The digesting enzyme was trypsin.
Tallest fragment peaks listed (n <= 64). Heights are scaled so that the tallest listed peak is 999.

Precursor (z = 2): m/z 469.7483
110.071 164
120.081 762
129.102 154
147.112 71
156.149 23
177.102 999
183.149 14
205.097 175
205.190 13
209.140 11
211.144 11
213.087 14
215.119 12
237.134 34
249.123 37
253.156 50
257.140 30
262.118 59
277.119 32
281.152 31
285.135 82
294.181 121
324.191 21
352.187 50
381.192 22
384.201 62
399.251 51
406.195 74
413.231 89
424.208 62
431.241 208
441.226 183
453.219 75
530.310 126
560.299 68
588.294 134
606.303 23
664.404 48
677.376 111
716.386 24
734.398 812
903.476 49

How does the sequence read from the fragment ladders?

A precursor at m/z 469.7483 with charge 2+ means a neutral mass of 937.482 Da.

Take water plus a proton (19.018) as the start and read the y series from the C-terminus:
y1 147.112: +128.094 = K
y2 294.181: +147.069 = F
y3 431.241: +137.060 = H
y4 530.310: +99.069 = V
y5 677.376: +147.066 = F
y6 734.398: +57.022 = G
Delta (MH+ - last y): 204.09 = perhaps F + G (order unknown)

b fragments, read from the N-terminus, starting with one proton (1.007):
b2 205.097: +204.090 = perhaps F + G (order unknown)
b3 262.118: +57.021 = G

Combined: (204.090 Da)GFVHFK. These steps give only the mass of each gap.

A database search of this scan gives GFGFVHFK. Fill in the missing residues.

GF weighs 204.090, for the gap of 204.090.
Whole peptide: calculated 937.481 Da, measured 937.482.

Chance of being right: 99%
Assigned peaks:
110.071: imm. H
120.081: imm. F
129.102: y1-H2O
147.112: y1
177.102: a2
205.097: b2
209.140: internal VH-CO
237.134: internal VH
257.140: internal HF-CO
262.118: b3
285.135: internal HF
294.181: y2
384.201: internal FVH
413.231: y3-H2O
431.241: y3
441.226: internal GFVH
530.310: y4
677.376: y5
734.398: y6